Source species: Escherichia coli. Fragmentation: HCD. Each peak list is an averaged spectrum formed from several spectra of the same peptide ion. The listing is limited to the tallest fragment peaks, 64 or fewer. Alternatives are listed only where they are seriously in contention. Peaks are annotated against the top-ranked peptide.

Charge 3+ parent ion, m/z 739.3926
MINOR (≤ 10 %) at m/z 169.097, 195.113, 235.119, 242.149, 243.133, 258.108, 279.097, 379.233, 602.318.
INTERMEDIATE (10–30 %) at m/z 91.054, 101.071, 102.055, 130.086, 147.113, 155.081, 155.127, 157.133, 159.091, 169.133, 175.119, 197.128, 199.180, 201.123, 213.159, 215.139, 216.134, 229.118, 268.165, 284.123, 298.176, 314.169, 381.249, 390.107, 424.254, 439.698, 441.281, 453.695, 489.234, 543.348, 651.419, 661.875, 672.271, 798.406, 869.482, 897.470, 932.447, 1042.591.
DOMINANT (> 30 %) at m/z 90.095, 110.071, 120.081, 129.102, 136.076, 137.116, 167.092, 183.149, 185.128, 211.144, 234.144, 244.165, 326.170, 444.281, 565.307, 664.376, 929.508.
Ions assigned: immonium Q at 101.071; immonium E at 102.055; y1-H2O at 129.102; y1-NH3 at 130.086; immonium Y at 136.076; y1 at 147.113; y2-H2O at 216.134; y2 at 234.144; int(PIS) at 298.176; int(NC(cam)D) at 390.107; b4-NH3 at 424.254; b4 at 441.281; y4 at 444.281; int(PIYD) at 489.234; y5 at 543.348; int(PIYDL) at 602.318; b6 at 651.419; b8 at 929.508; y8 at 932.447; b9 at 1042.591
Proposed peptide: KALQPIYDLLENC(cam)DVPISK
Match probability: 99%
PTMs: carbamidomethylation on C13
Protein match: Isoaspartyl dipeptidase (iadA, P39377)
Location: 207-225